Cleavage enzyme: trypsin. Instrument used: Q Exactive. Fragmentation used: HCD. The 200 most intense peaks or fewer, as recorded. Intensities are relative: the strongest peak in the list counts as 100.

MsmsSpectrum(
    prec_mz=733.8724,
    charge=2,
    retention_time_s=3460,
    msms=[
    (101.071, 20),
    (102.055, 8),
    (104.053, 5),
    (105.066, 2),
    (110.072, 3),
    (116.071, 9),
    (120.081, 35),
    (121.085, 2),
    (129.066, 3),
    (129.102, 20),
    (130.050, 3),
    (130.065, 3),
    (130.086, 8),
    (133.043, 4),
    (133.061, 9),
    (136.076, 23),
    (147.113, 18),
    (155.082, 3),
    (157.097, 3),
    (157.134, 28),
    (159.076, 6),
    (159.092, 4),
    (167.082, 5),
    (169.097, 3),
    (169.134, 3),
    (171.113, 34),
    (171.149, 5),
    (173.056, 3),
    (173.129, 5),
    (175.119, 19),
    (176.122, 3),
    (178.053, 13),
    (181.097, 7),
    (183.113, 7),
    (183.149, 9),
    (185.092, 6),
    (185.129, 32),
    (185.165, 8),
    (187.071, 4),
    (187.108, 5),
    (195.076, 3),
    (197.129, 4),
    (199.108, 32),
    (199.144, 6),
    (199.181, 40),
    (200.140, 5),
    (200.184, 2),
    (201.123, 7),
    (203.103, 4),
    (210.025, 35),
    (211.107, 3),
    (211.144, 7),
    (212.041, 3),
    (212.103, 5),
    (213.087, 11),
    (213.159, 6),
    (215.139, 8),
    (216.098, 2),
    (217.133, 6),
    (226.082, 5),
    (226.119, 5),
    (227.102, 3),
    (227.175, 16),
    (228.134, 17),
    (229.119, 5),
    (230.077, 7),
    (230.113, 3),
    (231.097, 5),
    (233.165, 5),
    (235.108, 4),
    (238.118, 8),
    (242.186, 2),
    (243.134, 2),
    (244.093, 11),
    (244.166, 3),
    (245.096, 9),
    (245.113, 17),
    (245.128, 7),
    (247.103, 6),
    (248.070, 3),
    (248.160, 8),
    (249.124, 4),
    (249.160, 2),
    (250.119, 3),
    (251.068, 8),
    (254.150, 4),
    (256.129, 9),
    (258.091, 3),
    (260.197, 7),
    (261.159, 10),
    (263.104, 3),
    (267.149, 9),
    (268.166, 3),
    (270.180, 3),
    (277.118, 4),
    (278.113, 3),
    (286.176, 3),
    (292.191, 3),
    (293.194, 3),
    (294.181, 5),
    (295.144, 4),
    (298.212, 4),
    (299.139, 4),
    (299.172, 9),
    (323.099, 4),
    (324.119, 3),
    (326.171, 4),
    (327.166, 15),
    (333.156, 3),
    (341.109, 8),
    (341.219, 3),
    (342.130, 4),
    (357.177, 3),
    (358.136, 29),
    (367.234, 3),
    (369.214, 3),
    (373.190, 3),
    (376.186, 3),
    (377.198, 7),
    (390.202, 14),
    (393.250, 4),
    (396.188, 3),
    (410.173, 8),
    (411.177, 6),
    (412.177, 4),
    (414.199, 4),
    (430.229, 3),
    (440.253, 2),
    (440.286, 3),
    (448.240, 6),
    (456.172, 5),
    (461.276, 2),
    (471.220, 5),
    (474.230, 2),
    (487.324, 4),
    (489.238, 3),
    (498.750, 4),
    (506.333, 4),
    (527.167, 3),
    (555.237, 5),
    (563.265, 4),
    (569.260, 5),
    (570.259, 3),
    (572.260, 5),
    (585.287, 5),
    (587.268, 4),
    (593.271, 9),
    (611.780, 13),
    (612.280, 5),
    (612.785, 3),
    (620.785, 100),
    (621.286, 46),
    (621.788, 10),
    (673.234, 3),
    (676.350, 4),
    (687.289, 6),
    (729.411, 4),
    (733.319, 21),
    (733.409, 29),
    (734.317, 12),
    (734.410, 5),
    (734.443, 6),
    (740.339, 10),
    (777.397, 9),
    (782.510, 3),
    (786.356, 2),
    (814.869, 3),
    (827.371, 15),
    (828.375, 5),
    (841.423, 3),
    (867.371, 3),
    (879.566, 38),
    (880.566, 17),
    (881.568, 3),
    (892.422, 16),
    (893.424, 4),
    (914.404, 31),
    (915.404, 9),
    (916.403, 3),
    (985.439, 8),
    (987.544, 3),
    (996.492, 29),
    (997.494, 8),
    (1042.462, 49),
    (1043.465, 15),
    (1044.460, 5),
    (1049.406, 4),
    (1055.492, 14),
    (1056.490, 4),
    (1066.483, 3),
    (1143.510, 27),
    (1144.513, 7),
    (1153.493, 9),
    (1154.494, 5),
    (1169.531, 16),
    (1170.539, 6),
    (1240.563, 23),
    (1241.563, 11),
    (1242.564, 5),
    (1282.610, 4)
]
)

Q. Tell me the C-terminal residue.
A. Lysine, written K.

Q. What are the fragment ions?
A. y1 = 147.113 | y2 = 248.160 | y4 = 448.240 | y5 = 563.265 | y6 = 676.350 | y7 = 777.397 | y8 = 892.422 | y9 = 1055.492 | y10 = 1169.531 | y11 = 1282.610 | b2 = 185.129 | b3 = 298.212 | y1-H2O = 129.102 | y1-NH3 = 130.086 | y4-H2O = 430.229 | a2 = 157.134 | imm E = 102.055 | imm Y = 136.076 | y8 isotope = 893.424 | y9 isotope = 1056.490 | y10 isotope = 1170.539

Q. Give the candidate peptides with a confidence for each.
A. {"ALLNYDTLDAETK": "confident"}

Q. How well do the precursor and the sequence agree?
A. +0.1 ppm, based on a calculated m/z of 733.8723.

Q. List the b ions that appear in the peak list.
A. b2 and b3.

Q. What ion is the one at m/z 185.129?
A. The peak at m/z 185.129 belongs to b2, i.e. the first 2 residues (AL), charge 1+.